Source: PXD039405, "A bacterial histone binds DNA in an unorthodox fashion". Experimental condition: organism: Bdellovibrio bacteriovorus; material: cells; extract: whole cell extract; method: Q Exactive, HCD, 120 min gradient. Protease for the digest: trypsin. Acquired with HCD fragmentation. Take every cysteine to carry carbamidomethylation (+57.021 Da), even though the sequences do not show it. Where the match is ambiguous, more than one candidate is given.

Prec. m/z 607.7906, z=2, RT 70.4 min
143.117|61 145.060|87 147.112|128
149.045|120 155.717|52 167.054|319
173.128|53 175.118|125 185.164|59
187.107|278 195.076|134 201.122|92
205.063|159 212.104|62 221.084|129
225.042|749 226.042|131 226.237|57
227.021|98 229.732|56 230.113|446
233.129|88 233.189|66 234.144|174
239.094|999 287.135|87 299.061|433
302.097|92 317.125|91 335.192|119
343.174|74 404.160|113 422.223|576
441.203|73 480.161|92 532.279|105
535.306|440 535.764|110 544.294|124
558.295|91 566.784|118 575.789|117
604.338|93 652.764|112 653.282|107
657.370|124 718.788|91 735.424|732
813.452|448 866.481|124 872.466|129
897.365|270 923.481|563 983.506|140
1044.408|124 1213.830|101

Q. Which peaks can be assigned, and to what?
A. y1 147.112, y2 234.144, y3 335.192, y4 422.223, y5 535.306, y7 735.424, y9 923.481, y10^2 535.764, b2 145.060, b5 480.161, p-CH4SO^2 575.789

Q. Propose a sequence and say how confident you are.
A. SGM[Oxidation]GMSIISTSK
Certainty: high

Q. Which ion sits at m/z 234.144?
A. The ion observed at m/z 234.144 is y2. It represents the last 2 residues (SK), charge 1+.

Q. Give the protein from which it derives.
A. Small ribosomal subunit protein uS8 (rpsH, Q6MJ26, Bdellovibrio bacteriovorus), residues 96 to 107.

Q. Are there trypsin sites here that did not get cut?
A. None were missed.